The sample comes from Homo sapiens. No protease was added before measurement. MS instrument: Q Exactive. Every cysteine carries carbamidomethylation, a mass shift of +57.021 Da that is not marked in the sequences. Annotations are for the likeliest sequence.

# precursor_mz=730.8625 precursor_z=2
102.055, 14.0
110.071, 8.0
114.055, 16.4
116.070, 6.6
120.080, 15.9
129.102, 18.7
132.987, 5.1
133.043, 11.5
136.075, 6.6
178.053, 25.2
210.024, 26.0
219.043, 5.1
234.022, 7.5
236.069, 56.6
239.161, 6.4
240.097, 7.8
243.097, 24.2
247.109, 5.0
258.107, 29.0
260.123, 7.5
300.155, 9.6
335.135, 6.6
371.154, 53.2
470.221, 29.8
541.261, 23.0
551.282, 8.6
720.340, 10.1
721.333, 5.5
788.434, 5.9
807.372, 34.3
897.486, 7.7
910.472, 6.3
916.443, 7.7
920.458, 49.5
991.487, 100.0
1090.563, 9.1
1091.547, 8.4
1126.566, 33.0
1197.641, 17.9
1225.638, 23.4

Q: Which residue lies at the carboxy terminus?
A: It is glycine (G).

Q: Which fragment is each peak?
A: 102.055: imm(E) | 114.055: b1 | 133.043: imm(C(cam)) | 236.069: y2 | 240.097: internal-EQ-H2O | 243.097: b2 | 258.107: internal-EQ | 335.135: y3 | 371.154: b3 | 470.221: b4 | 541.261: b5 | 720.340: y6 | 807.372: y7 | 897.486: b8 | 920.458: y8 | 991.487: y9 | 1090.563: y10 | 1126.566: b10 | 1225.638: b11

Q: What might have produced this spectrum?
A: (ac)-AEQVALSRTQVCG
Assignment confidence: 99%

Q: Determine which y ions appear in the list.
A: y2, y3, y6, y7, y8, y9 and y10.